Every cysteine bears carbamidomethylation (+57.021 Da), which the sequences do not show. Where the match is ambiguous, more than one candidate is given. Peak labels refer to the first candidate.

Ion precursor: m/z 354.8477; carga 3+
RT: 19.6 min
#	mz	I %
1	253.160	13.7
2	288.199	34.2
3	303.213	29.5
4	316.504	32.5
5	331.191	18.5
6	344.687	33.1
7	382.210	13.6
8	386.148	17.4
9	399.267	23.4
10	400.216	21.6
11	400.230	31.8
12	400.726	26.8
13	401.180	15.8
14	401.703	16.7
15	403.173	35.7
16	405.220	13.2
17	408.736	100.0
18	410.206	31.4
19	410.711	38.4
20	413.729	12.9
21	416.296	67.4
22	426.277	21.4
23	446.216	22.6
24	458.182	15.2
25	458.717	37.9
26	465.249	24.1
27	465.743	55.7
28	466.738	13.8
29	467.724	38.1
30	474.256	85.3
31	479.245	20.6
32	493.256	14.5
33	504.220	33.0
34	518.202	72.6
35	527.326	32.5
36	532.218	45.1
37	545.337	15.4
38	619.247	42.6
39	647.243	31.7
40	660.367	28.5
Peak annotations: [(303.213, "y2"), (416.296, "y3"), (545.337, "y4"), (660.367, "y5"), (408.736, "y6++"), (474.256, "y7++"), (316.504, "y7+++"), (403.173, "b3"), (518.202, "b4"), (647.243, "b5"), (458.717, "b7++"), (399.267, "y3-NH3"), (527.326, "y4-H2O"), (465.249, "y7-H2O++"), (465.743, "y7-NH3++"), (386.148, "b3-NH3"), (619.247, "a5"), (532.218, "MRDE internal")]
What it could be:
1. DMRDELRK - 0.99
Protein: DZANK-type domain-containing protein (NEF87_000704, A0ABY6HPD2)
Position in protein: 130-137
Residues whose order the peaks leave open: none

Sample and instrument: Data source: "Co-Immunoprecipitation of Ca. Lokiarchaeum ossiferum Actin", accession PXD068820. The biological material was derived from Candidatus Lokiarchaeum ossiferum. Experimental condition: material: formaldehyde-crosslinked cell lysate; treatment: IgG beads (control); extract: immunoprecipitation, on-bead digest. Protease used: trypsin. The experiment used timsTOF HT as its mass spectrometer.